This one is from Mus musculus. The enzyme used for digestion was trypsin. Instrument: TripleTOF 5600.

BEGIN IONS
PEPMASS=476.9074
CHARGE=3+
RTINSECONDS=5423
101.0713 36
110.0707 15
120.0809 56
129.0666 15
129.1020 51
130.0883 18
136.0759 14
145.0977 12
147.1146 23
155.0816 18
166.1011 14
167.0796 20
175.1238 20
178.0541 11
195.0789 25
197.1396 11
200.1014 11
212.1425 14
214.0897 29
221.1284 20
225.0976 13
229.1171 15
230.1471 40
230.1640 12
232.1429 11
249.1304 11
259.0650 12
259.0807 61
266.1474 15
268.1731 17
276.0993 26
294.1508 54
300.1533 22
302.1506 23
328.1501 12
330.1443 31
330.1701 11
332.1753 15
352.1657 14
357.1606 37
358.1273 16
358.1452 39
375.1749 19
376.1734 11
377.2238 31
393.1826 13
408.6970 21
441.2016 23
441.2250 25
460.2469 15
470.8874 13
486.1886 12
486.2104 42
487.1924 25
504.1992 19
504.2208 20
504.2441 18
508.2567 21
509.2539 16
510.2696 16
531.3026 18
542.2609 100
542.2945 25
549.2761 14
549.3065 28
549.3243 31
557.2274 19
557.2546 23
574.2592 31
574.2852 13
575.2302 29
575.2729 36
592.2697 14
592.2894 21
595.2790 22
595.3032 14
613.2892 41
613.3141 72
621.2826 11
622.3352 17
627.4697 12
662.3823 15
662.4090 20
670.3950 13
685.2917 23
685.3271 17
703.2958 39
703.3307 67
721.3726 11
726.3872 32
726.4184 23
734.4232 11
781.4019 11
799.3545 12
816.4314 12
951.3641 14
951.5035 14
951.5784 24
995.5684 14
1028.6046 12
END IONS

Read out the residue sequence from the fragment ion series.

The precursor is at m/z 476.9074, its charge is 3+, and its neutral mass is 1427.700 Da.

y ions, from the C-terminus, starting at water plus a proton (19.018):
y1 147.1146: +128.0968 = K
y2 294.1508: +147.0362 = M(+15.99)
y3 441.2250: +147.0742 = F
y4 542.2609: +101.0359 = T
y5 613.2892: +71.0283 = A
y6 726.3872: +113.0980 = L/I
The last y ion falls 702.32 short of MH+, which corresponds to an open gap

Starting from a proton (1.007), the b series reads from the N-terminus:
b2 276.0993: +275.0920 = a gap, perhaps M(+15.99) + Q
b3 375.1749: +99.0756 = V
b4 504.2208: +129.0459 = E

Between the cleavages of b 504.2208 and y 726.3872, by the precursor mass: 199.11 = a gap, perhaps A + Q

These steps get as far as (275.0920 Da)VE(199.11 Da)LATFM[Oxidation]K, leaving the gaps open. Mass does not tell L from I, so L stands for either.

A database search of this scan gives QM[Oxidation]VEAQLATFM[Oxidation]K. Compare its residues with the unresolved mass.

Gap 275.0920 -> QM[Oxidation] (275.094)
Gap 199.11 -> AQ (199.096)
The whole peptide comes to 1427.679 Da, against 1427.700 measured.

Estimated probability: 99%
Annotated peaks:
y_4	542.2609
b_2-NH3	259.0807
Imm-F	120.0809
y_2	294.1508
y_1-H2O	129.1020
b_4-H2O	486.2104
y_5	613.2892
y_2-CH4SO	230.1471
b_3-NH3	358.1452
b_6	703.2958
b_3-H2O	357.1606
a_1	101.0713
y_6	726.3872
y_3-CH4SO	377.2238
b_5	575.2302
y_5-CH4SO	549.3065
b_2	276.0993
y_3	441.2250
b_4-NH3	487.1924
y_1	147.1146
b_6-H2O	685.2917
y_5-H2O	595.2790
internal-VEA	300.1533
b_4	504.2208
b_3	375.1749
b_5-H2O	557.2274
y_1-NH3	130.0883
y_6-CH4SO	662.3823
precursor-H2O+++	470.8874
b_7-NH3	799.3545